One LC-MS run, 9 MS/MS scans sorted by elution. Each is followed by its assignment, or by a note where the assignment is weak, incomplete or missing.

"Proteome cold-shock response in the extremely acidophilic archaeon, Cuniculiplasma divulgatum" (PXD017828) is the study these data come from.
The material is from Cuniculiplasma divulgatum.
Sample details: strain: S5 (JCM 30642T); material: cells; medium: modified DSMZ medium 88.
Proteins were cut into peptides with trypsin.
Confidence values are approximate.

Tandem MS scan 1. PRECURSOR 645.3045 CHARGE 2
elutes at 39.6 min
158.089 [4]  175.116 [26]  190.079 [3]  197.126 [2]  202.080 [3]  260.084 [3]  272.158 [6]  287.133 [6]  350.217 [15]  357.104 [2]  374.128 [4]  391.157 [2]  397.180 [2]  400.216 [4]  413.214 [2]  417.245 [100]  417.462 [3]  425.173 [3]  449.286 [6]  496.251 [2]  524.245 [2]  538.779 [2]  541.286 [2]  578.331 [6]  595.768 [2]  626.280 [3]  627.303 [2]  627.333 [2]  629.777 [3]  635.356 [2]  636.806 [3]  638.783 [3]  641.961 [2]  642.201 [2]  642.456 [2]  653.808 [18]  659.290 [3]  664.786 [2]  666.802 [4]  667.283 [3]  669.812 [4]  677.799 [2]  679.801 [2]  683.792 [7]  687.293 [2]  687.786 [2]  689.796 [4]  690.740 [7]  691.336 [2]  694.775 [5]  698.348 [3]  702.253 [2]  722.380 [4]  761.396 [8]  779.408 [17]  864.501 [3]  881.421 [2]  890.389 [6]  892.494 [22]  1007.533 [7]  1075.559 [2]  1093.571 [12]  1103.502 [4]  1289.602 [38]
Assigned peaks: y6 (626.280), y8 (890.389), y11 (1103.502), y12(2+) (595.768), b5 (400.216), prec (1289.602)
What it could be:
#1 VSGGVTYGGYSDK: 0.90
Monoisotopic mass: 1288.5935 Da | Observed mass: 1288.594 Da

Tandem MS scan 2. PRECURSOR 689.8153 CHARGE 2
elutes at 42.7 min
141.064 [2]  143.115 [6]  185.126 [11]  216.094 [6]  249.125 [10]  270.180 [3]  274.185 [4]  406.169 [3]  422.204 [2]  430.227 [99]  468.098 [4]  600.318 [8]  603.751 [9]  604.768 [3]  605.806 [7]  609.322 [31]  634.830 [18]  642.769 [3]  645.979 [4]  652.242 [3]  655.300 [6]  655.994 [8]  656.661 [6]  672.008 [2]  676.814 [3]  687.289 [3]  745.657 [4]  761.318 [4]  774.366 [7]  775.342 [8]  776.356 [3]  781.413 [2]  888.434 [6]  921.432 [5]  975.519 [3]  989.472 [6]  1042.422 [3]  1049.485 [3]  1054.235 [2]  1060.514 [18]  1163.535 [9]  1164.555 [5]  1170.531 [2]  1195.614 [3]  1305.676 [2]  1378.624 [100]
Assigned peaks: y6 (774.366), y7 (921.432), y8 (1049.485), y9 (1163.535), prec (1378.624)
What it could be:
#1 SQNQFNNQGWR: 0.90
Monoisotopic mass: 1377.6174 Da | Observed mass: 1377.616 Da

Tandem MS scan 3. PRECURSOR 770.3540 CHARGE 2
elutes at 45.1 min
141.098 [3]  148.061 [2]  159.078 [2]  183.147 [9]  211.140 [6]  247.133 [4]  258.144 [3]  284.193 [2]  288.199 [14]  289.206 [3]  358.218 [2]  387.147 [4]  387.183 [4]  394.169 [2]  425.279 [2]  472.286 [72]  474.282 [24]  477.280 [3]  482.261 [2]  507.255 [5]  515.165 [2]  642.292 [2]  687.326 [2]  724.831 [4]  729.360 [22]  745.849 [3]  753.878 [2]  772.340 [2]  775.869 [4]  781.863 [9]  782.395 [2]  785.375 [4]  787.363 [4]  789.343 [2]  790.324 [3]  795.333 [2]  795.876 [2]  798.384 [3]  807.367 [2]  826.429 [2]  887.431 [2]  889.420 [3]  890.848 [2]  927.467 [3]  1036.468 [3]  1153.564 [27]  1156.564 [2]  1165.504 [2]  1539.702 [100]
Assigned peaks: y5 (642.292), y7 (826.429), y8 (927.467), y10 (1153.564), b4 (387.147), prec (1539.702)
What it could be:
#1 AADEPETAIYTC(cam)AK: 0.90
Monoisotopic mass: 1538.6923 Da | Observed mass: 1538.693 Da

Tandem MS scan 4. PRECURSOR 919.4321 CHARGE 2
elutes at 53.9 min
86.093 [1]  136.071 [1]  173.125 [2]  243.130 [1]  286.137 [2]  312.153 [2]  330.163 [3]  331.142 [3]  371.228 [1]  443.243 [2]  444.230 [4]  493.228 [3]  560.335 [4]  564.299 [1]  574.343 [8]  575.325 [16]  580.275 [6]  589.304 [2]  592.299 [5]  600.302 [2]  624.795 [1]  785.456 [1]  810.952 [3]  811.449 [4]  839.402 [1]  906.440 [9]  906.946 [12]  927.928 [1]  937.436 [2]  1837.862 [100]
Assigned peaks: b3 (330.163), b4 (493.228), b5 (592.299), b3-H2O (312.153), a5 (564.299), prec (1837.862)
What it could be:
#1 SLEYVPNSPTMMNAGAR: 0.60
Observed mass: 1836.850 Da

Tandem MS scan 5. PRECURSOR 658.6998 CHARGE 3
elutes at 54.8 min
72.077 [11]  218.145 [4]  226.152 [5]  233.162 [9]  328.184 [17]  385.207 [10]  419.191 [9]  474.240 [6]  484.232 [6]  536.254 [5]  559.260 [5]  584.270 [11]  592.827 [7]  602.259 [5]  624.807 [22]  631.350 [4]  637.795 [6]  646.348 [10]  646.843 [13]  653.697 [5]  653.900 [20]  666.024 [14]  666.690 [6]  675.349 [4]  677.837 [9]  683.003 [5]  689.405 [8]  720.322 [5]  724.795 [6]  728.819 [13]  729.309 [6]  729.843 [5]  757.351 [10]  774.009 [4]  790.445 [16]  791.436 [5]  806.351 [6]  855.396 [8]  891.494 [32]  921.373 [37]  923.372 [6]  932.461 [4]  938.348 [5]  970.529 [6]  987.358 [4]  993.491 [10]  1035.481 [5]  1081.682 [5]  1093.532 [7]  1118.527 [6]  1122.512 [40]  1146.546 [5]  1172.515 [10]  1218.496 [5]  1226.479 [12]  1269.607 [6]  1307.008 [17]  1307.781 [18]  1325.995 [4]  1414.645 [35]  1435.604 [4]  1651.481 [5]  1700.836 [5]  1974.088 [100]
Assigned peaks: y7 (689.405), y8 (790.445), y9 (891.494), b10 (970.529), b12(2+) (592.827), prec (1974.088)
What it could be:
#1 ESGTGKPISLITTGGTIVSR: 0.60
Observed mass: 1973.078 Da

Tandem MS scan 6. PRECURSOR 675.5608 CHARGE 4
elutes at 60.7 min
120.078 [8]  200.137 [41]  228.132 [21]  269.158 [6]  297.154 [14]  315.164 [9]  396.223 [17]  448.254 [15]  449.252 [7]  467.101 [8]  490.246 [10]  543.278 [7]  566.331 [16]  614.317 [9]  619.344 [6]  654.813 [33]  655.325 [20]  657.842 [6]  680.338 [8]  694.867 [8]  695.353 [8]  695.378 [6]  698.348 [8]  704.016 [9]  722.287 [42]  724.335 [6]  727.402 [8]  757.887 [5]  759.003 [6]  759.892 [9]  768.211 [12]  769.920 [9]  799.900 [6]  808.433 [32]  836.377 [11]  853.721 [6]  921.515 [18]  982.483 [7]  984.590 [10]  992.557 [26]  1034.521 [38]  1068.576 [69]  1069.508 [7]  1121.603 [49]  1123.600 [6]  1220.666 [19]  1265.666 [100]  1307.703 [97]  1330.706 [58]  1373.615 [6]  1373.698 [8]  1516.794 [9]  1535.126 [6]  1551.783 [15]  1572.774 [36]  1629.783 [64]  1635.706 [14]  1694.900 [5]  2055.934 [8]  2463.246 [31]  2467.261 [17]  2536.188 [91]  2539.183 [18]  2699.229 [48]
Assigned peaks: y19 (2055.934), prec (2699.229), immonium F (120.078)
What it could be:
#1 DMINAVGNDIVANDHGAMVHEDFSK: 0.60
Observed mass: 2698.214 Da

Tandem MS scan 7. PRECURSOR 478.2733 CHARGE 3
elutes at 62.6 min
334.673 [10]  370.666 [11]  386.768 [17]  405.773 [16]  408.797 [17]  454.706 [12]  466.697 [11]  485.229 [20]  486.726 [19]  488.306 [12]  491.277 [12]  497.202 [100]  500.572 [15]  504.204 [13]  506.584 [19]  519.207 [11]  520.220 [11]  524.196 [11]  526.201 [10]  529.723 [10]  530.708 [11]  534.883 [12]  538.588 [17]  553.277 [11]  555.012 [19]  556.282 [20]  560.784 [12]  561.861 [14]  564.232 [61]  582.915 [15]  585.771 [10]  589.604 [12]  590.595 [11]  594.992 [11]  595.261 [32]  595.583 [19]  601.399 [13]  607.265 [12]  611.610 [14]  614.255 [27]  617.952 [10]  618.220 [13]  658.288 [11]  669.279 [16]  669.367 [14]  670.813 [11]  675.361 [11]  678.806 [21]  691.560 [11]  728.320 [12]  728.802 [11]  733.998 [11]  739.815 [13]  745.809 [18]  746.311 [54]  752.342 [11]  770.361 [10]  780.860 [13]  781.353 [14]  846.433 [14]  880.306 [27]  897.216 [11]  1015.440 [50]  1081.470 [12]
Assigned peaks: y4 (488.306), y5 (601.399), b5 (556.282), b6 (669.367)
What it could be:
#1 IRNDGLYLLDLK: 0.90
Monoisotopic mass: 1431.8086 Da | Observed mass: 1431.798 Da

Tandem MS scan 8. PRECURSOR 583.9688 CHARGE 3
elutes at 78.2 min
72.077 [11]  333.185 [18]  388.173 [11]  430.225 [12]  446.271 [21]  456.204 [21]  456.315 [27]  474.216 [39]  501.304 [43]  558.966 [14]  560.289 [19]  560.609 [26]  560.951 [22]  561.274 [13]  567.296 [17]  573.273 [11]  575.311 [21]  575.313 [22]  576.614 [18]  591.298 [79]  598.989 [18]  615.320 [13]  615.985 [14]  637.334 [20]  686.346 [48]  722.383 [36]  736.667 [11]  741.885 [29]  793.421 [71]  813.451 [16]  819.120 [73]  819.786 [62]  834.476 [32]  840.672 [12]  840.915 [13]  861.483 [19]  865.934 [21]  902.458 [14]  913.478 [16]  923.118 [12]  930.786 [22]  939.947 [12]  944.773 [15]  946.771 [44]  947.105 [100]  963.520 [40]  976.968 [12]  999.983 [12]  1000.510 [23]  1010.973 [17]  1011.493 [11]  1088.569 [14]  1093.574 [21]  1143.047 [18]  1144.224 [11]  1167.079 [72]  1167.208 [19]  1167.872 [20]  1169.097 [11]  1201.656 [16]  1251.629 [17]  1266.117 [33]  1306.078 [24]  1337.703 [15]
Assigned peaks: y3 (333.185), y4 (446.271), y5 (575.313), y6 (722.383), y7 (793.421), y9 (963.520), y16(3+) (560.289)
What it could be:
#1 ADTLGSLEAVAFELGTR: 0.90
Monoisotopic mass: 1748.8945 Da | Observed mass: 1748.885 Da

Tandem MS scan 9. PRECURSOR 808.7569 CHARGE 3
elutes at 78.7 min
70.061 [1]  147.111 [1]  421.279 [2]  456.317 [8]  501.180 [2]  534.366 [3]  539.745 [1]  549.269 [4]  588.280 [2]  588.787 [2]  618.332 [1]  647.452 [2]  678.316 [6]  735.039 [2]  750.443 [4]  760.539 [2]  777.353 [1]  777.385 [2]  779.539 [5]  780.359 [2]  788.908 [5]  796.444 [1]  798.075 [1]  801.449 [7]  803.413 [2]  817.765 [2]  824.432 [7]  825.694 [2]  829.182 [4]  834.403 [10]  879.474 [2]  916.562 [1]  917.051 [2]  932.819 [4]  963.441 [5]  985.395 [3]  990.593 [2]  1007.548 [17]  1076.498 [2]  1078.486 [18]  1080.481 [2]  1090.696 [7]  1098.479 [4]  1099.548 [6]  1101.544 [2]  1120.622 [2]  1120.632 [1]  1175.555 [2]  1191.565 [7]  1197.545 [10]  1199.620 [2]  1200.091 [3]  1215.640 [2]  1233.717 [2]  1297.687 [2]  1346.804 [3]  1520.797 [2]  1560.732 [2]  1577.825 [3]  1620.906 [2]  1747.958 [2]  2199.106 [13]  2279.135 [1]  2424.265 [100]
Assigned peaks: y1 (147.111), y4 (549.269), y5 (678.316), y6 (777.385), y7 (834.403), y8 (963.441), y9 (1078.486), y9(2+) (539.745), y10 (1191.565), y19(2+) (1099.548), b4 (421.279), b5 (534.366), b6 (647.452), b7 (760.539), b11 (1233.717), b12 (1346.804), prec (2424.265)
What it could be:
#1 LIPPLIITDEQIDEGVEC(cam)LEK: 0.99
Monoisotopic mass: 2423.2505 Da | Observed mass: 2423.249 Da